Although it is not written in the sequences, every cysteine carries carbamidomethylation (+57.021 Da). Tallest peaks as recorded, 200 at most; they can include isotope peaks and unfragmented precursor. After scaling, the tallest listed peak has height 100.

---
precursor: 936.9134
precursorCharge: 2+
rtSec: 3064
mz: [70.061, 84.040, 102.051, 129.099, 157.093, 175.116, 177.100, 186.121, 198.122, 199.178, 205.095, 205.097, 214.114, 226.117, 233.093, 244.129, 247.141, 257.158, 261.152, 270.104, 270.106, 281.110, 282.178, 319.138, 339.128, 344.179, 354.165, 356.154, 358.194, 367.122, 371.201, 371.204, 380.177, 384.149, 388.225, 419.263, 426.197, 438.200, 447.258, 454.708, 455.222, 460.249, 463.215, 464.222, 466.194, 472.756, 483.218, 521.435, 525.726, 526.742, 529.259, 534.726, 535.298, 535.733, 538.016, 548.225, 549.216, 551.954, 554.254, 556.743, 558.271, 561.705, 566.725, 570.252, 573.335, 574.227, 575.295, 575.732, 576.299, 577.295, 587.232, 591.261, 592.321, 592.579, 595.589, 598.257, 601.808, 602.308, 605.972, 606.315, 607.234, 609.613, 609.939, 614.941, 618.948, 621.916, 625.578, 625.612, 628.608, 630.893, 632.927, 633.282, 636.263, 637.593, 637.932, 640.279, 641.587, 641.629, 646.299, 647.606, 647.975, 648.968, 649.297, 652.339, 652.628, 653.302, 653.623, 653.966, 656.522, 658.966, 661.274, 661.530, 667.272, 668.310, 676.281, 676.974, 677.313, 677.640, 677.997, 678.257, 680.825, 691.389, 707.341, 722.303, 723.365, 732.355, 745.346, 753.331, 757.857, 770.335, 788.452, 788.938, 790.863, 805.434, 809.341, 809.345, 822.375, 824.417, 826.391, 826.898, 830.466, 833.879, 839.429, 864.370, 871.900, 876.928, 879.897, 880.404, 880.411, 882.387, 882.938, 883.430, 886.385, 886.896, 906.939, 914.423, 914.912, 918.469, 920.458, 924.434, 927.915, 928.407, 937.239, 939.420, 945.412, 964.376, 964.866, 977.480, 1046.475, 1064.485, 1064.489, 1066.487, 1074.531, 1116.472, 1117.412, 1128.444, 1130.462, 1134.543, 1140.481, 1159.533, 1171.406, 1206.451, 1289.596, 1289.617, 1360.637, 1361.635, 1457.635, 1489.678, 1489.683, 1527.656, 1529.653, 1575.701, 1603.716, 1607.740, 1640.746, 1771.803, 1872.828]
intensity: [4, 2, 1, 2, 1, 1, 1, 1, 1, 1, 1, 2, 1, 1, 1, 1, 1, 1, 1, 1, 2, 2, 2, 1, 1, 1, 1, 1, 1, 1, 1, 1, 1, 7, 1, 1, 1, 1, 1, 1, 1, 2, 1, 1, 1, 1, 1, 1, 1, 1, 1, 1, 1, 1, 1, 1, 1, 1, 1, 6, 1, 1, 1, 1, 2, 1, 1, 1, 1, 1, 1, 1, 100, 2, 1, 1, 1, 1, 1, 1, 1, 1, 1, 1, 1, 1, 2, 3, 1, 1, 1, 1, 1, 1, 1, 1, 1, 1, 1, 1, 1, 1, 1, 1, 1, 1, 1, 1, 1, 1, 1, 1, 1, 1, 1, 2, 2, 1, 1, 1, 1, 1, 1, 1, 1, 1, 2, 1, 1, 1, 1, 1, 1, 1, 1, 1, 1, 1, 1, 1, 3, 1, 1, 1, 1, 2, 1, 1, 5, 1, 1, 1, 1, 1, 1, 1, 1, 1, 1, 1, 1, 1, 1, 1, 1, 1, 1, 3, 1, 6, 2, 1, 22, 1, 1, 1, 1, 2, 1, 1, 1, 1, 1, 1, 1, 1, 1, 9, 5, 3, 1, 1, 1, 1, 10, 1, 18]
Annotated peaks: 205.097: a(2), 233.093: b(2), 244.129: y(2)-NH3, 261.152: y(2), 463.215: y(4), 464.222: y(4) iso1, 566.725: b(10)-H2O^2, 575.732: b(10)^2, 576.299: y(5), 640.279: y(11)-NH3^2, 723.365: y(6), 824.417: y(7), 886.385: y(15)^2, 927.915: parent-H2O^2, 928.407: parent-NH3^2, 1159.533: y(10), 1527.656: y(13), 1640.746: y(14), 1771.803: y(15), 1872.828: parent
Possible identities:
* TMIACHDGYTFISDNK - 0.60
Neutral mass: 1871.812 Da

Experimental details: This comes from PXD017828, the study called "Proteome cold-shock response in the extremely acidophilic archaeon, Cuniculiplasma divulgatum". The sample comes from Cuniculiplasma divulgatum. Conditions of this sample: strain: S5 (JCM 30642T); material: cells; medium: modified DSMZ medium 88. Protein digestion was performed with trypsin.